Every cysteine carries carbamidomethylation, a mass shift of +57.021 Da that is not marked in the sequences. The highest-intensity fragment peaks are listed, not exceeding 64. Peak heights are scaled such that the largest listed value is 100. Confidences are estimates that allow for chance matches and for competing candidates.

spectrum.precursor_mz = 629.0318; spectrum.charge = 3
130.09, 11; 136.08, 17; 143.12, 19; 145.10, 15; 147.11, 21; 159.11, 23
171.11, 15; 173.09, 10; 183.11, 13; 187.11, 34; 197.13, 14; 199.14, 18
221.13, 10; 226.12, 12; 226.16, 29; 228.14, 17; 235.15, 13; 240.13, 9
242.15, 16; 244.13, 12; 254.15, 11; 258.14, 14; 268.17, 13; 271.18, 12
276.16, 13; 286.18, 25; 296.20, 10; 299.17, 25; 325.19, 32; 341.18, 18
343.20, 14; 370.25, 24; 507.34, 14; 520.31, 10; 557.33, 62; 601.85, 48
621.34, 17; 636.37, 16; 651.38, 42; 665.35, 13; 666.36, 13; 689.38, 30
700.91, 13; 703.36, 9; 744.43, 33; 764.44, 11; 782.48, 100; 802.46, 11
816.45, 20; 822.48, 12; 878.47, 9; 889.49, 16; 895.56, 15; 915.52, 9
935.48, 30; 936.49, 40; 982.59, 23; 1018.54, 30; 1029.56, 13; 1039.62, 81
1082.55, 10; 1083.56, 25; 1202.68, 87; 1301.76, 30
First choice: AGLGVSVVYGSLPKPAIEK 0.99
PTMs: none
Chemical formula: C87H145N21O25
Calculated mass: 1884.0720 Da
Precursor mass error: +0.8 ppm
Cleavages seen: 13 of 18
Precursor neutral mass: 1884.074 Da
Residues the ladder does not order: A1-L3, P13-K14, P15-I17
Explained peaks: y7 782.48, y11 1202.68, y10 1039.62, y5 557.33, y11 2+ 601.85, y12 2+ 651.38, int(VS) 187.11, y14 2+ 744.43, y12 1301.76, int(PK) 226.16, b4 299.17, int(VSV) 286.18, int(VS-CO) 159.11, y9 982.59, y1 147.11, int(GL-CO) 143.12, int(VV) 199.14, imm(Y) 136.08, int(GLG) 228.14, int(PKPAIE) 636.37, b3 242.15, y8 895.56, int(GL) 171.11, y2-H2O 258.14, int(GVSV) 343.20, y13 2+ 700.91, int(VSV-H2O) 268.17, y2 276.16, int(GVS-H2O) 226.12, int(GVS) 244.13, y16 2+ 822.48, a4 271.18, y1-NH3 130.09, y10 2+ 520.31

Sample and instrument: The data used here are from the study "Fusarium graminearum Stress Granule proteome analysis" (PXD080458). The sample is from Fusarium graminearum. Recorded for this sample: extract: stress granule-enriched fraction. The proteins were cleaved with trypsin. Mass spectrometer: Q Exactive.